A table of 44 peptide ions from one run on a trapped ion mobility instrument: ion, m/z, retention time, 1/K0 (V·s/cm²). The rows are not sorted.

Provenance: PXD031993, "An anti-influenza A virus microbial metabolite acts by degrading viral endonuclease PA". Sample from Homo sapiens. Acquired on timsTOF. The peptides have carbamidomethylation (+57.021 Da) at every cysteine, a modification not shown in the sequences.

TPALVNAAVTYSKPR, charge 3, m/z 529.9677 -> 1/K0 0.878, RT 39.6 min
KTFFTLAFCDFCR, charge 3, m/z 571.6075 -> 1/K0 0.827, RT 73.8 min
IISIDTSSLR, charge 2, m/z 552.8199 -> 1/K0 0.873, RT 45.3 min
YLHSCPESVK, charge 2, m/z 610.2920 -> 1/K0 0.939, RT 9.5 min
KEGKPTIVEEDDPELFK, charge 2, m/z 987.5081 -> 1/K0 1.209, RT 37.0 min
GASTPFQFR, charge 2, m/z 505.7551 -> 1/K0 0.842, RT 39.9 min
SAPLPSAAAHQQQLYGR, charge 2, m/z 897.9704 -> 1/K0 1.188, RT 27.6 min
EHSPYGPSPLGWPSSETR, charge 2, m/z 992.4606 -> 1/K0 1.140, RT 45.9 min
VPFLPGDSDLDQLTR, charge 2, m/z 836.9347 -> 1/K0 1.076, RT 70.8 min
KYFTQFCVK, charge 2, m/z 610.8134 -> 1/K0 0.940, RT 33.9 min
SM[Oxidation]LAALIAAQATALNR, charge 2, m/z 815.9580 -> 1/K0 1.156, RT 73.1 min
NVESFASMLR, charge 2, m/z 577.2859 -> 1/K0 0.887, RT 57.2 min
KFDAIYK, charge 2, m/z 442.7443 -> 1/K0 0.807, RT 18.8 min
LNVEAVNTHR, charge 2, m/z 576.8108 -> 1/K0 0.928, RT 15.9 min
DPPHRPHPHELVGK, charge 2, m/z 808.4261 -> 1/K0 1.075, RT 7.5 min
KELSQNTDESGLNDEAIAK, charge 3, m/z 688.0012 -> 1/K0 0.889, RT 22.6 min
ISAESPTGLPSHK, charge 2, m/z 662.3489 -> 1/K0 0.979, RT 17.9 min
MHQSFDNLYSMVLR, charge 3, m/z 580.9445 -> 1/K0 0.821, RT 65.8 min
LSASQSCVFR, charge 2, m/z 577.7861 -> 1/K0 0.870, RT 26.5 min
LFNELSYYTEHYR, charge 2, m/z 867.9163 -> 1/K0 1.142, RT 56.6 min
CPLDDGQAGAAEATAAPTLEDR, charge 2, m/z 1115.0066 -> 1/K0 1.263, RT 40.7 min
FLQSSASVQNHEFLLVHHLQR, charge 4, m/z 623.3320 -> 1/K0 0.919, RT 42.3 min
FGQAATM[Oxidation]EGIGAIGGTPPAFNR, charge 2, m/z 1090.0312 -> 1/K0 1.212, RT 56.6 min
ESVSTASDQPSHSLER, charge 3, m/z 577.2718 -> 1/K0 0.847, RT 12.5 min
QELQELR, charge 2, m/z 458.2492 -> 1/K0 0.817, RT 28.4 min
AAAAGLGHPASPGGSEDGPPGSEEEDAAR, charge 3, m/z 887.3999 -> 1/K0 0.973, RT 22.4 min
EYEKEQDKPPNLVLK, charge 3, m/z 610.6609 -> 1/K0 0.908, RT 25.6 min
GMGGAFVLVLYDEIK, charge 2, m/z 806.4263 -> 1/K0 1.074, RT 87.4 min
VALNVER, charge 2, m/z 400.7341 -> 1/K0 0.771, RT 19.3 min
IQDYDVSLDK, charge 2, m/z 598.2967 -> 1/K0 0.919, RT 31.7 min
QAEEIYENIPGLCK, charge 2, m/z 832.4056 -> 1/K0 1.081, RT 54.8 min
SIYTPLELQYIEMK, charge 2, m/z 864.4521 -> 1/K0 1.121, RT 76.9 min
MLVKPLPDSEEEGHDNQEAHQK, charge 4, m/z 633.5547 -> 1/K0 0.935, RT 18.7 min
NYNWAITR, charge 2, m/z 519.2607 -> 1/K0 0.862, RT 37.9 min
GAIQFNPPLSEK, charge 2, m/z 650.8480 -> 1/K0 0.936, RT 47.6 min
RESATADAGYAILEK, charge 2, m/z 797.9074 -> 1/K0 1.057, RT 32.8 min
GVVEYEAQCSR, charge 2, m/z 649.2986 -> 1/K0 0.952, RT 18.1 min
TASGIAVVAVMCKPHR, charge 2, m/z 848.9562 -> 1/K0 1.181, RT 36.1 min
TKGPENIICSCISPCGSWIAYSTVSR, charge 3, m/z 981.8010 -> 1/K0 1.045, RT 68.2 min
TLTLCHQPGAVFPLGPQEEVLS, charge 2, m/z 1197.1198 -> 1/K0 1.295, RT 76.4 min
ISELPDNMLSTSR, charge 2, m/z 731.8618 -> 1/K0 1.012, RT 47.5 min
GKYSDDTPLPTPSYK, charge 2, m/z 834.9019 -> 1/K0 1.067, RT 31.0 min
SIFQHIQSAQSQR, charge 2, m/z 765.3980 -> 1/K0 1.033, RT 26.7 min
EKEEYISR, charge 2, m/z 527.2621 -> 1/K0 0.850, RT 8.6 min